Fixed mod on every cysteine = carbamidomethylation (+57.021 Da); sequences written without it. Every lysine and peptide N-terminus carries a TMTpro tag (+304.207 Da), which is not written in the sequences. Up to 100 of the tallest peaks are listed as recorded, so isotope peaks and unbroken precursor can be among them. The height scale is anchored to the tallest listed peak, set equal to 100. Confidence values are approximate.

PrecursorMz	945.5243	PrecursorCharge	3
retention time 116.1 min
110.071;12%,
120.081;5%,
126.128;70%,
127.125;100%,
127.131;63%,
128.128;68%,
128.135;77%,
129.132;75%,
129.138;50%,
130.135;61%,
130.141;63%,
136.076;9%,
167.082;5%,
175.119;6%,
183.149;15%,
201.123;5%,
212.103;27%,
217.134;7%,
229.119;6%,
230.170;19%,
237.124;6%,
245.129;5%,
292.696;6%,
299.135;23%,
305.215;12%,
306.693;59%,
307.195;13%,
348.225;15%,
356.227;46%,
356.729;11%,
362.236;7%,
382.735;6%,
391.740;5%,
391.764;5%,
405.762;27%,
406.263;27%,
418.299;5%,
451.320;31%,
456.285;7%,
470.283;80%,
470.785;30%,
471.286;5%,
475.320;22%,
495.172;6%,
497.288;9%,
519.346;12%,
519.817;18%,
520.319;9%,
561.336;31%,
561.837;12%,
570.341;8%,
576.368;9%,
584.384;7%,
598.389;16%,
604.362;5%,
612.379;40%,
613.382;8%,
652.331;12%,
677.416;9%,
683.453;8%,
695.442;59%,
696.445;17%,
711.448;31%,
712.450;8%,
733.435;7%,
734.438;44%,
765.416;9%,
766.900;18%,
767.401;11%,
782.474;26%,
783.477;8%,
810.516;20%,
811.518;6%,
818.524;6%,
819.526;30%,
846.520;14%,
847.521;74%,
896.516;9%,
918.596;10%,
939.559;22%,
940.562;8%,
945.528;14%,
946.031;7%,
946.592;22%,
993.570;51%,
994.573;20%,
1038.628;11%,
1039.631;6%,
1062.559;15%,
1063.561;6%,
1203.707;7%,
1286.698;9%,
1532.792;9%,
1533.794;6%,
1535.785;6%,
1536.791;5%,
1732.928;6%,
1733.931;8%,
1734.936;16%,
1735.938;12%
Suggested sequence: GLHVVEVTYDDVPIPNSPFK
Posterior probability: 99%
Mass error: -0.0 ppm
Share of listed intensity explained: 80%
Neutral mass: 2833.551 Da
Peak annotations: 110.071 -> imm H; 120.081 -> imm F; 126.128 -> reporter; 127.125 -> reporter; 127.131 -> reporter; 128.128 -> reporter; 128.135 -> reporter; 129.132 -> reporter; 129.138 -> reporter; 130.135 -> reporter; 130.141 -> reporter; 136.076 -> imm Y; 201.123 -> internal VT; 212.103 -> internal PN; 217.134 -> internal PF-CO; 229.119 -> internal VE; 245.129 -> internal PF; 299.135 -> internal PNS; 305.215 -> intact tag; 306.693 -> b3²⁺; 307.195 -> b3²⁺ iso1; 348.225 -> y3²⁺; 356.227 -> b4²⁺; 356.729 -> b4²⁺ iso1; 362.236 -> b1; 382.735 -> y4-H2O²⁺; 391.740 -> y4²⁺; 405.762 -> b5²⁺; 406.263 -> b5²⁺ iso1; 451.320 -> y1; 470.283 -> b6²⁺; 470.785 -> b6²⁺ iso1; 471.286 -> b6²⁺ iso2; 475.320 -> b2; 495.172 -> internal TYDD; 497.288 -> y6²⁺; 519.817 -> b7²⁺; 520.319 -> b7²⁺ iso1; 561.336 -> b8-H2O²⁺; 561.837 -> b8-H2O²⁺ iso1; 570.341 -> b8²⁺; 584.384 -> a3; 598.389 -> y2; 612.379 -> b3; 613.382 -> b3 iso1; 683.453 -> a4; 695.442 -> y3; 696.445 -> y3 iso1; 711.448 -> b4; 712.450 -> b4 iso1; 766.900 -> b11²⁺; 767.401 -> b11²⁺ iso1; 782.474 -> y4; 783.477 -> y4 iso1; 810.516 -> b5; 811.518 -> b5 iso1; 896.516 -> y5; 939.559 -> b6; 940.562 -> b6 iso1; 945.528 -> prec³⁺; 993.570 -> y6; 994.573 -> y6 iso1; 1038.628 -> b7; 1039.631 -> b7 iso1; 1062.559 -> y16²⁺; 1203.707 -> y8; 1532.792 -> b11; 1533.794 -> b11 iso1

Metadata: Sample source (organism): Homo sapiens. Proteolysis: trypsin. Instrument and fragmentation method: Orbitrap Exploris 480, HCD.